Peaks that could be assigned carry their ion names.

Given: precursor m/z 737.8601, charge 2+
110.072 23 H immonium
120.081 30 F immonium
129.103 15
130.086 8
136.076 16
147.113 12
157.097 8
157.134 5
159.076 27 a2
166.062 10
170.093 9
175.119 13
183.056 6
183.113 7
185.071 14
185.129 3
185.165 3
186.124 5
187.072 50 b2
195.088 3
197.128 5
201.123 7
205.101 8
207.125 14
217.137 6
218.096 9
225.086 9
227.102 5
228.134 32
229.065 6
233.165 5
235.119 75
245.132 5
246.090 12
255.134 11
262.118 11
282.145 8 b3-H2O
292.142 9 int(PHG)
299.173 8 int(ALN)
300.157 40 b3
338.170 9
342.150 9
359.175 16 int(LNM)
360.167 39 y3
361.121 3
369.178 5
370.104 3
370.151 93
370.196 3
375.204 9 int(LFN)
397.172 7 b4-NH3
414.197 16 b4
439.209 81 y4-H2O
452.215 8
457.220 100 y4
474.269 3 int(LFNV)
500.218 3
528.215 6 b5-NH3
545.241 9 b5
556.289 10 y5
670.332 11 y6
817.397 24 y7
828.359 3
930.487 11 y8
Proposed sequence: DALNMLFNVPHGF
Confidence: 0.99
Not ruled out: nothing close
Mods: none
Molecular formula: C68H99N17O18S
Mass error: -1.2 ppm
Share of listed intensity explained: 52%
Bond coverage: 9 of 12
Measured neutral mass: 1473.706 Da
Cleavage: one end was not made by the enzyme
Residues the ladder does not order: D1-A2, H11-F13

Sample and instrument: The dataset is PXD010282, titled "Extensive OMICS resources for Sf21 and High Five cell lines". Organisms in this study: Spodoptera frugiperda and Trichoplusia ni. Digested with trypsin. Fragment peaks have been charge-reduced to 1+ wherever their charge could be determined.